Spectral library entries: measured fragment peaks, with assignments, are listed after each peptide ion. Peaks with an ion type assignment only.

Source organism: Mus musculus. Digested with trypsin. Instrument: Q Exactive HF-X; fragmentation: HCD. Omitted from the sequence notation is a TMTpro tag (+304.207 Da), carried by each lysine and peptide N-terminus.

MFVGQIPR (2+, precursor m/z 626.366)
112.088 (17) = imm R-NH3
120.081 (40) = imm F
175.120 (36) = y1
255.146 (100) = y2-NH3
272.172 (88) = y2
305.215 (53) = tag ion
436.258 (18) = b1
583.325 (46) = b2
682.393 (24) = b3
739.416 (21) = b4
816.472 (34) = y7
839.479 (20) = a5
867.477 (69) = b5
Probability: 99%